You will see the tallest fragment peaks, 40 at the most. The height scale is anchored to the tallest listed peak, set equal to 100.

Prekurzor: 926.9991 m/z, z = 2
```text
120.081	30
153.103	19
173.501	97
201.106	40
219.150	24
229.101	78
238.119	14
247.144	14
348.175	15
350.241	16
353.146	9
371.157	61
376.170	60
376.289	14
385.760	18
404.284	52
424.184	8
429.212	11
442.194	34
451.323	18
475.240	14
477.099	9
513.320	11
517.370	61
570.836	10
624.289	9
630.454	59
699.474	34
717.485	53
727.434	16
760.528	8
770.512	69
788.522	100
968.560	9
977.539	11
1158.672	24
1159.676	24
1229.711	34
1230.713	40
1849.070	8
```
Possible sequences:
* [+304.2071]-VIISAPSADAPMFVM	99%
Mods: a TMTpro tag on the N-terminus; Formula: C78[13C]7H138N16[15N]2O23S2; Backbone bonds with an ion: 7 of 14; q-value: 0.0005; Precursor neutral mass: 1851.984 Da; Specificity: one end was not made by the enzyme; Residues whose order the peaks leave open: P6-D9, P11-M15
Identified fragments:
imm(F)	120.08
internal PM-28	201.11
internal FV-28	219.15
internal PM	229.10
internal FV	247.14
internal PSAD	371.16
internal PMF	376.17
a(1)	376.29
b(1)	404.28
internal PSADA	442.19
internal PMFV	475.24
b(2)	517.37
y(5)	624.29
b(3)	630.45
b(4)-18	699.47
b(4)	717.49
a(5)	760.53
b(5)-18	770.51
b(5)	788.52
b(9)	1158.67
b(9) isotope	1159.68
b(10)	1229.71
b(10) isotope	1230.71

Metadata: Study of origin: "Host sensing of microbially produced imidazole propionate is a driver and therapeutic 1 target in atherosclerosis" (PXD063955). Organism of origin: Mus musculus. Digestion was done with trypsin. Run on Orbitrap Fusion, fragmented with HCD.